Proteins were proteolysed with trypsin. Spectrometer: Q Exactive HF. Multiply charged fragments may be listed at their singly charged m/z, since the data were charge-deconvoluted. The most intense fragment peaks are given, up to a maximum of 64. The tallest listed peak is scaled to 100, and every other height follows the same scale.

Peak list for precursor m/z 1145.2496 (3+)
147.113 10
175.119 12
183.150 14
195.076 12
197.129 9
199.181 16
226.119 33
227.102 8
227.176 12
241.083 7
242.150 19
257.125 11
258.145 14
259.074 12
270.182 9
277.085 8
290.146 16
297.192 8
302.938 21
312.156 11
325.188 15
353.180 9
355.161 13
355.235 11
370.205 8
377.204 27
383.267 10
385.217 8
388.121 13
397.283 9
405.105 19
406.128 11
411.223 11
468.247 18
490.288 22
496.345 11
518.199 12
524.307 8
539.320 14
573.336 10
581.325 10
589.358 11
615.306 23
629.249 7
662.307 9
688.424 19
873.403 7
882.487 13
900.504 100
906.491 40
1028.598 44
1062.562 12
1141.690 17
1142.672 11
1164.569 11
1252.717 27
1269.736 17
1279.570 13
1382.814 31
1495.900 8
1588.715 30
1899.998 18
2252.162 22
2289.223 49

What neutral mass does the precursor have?
Taking the proton mass 1.00728 off the m/z and then multiplying by 3 gives 3432.727 Da.

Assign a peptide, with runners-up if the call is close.
ILQM[Oxidation]EEEYIQQLC[Carbamidomethyl]EDIIQLKPDVVITEK
Probability correct: 0.99
Other contenders: none in contention

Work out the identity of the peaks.
mz,ion
147.11,y1
199.18,a2
227.18,b2
242.15,int. LQ
257.13,int. QQ
258.15,y2-H2O
259.07,int. M[Oxidation]E-H2O
277.09,int. M[Oxidation]E
312.16,int. PDV
355.24,b3
377.20,y3
405.11,int. C[Carbamidomethyl]ED
406.13,int. M[Oxidation]EE
411.22,int. PDVV
490.29,y4
524.31,int. PDVVI
589.36,y5
688.42,y6
882.49,y8-H2O
900.50,y8
1028.60,y9
1062.56,y18-NH3^2+
1141.69,y10
1252.72,y11-NH3
1269.74,y11
1382.81,y12
1495.90,y13
1900.00,y16
2252.16,y19-NH3

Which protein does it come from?
T-complex protein 1 subunit gamma (Cct3, G3HG83), residues 267 to 294.

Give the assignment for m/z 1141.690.
The ion observed at m/z 1141.690 is y10. It represents the last 10 residues (LKPDVVITEK), charge 1+.